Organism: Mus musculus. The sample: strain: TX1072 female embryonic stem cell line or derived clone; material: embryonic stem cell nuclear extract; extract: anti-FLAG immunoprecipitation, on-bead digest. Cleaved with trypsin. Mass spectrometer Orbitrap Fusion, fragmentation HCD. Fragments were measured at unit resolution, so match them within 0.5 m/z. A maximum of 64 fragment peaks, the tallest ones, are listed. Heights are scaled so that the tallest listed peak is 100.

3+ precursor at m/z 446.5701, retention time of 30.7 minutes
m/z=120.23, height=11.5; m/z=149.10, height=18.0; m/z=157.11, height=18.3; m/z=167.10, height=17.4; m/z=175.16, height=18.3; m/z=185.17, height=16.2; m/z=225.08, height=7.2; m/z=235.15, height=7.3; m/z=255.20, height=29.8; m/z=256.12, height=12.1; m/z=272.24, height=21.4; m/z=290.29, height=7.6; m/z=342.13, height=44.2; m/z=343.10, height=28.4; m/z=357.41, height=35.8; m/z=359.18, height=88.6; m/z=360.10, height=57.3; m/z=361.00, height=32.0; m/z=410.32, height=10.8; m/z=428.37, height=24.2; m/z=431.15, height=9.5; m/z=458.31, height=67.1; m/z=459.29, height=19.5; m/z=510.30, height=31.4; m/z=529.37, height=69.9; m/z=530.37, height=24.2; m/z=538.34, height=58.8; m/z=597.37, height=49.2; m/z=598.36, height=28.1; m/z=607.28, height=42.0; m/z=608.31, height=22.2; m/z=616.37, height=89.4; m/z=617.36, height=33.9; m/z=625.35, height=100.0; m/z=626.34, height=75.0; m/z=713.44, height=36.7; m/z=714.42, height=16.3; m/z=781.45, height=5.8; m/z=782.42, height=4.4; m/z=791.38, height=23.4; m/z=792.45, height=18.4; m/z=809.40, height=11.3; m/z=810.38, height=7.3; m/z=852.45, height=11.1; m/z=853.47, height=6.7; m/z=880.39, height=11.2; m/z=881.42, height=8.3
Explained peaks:
625.35	b5
616.37	y6
359.18	y3
529.37	y5
458.31	y4
538.34	b4
713.44	y7
357.41	y7^2
617.36	y6 iso1
255.20	y2-NH3
530.37	y5 iso1
791.38	b7-H2O
272.24	y2
459.29	y4 iso1
157.11	y1-H2O
175.16	y1
714.42	y7 iso1
120.23	immonium F
809.40	b7
880.39	b8
810.38	b7 iso1
781.45	a7
Proposed peptide: RFSFSPSAVSPR
Reliability: 99%
Elemental formula: C60H92N18O17
Monoisotopic mass: 1336.6888 Da
Precursor error: -0.2 ppm
Explained intensity: 58%
Organism: Mus musculus
Residues the ladder does not order: R1-F4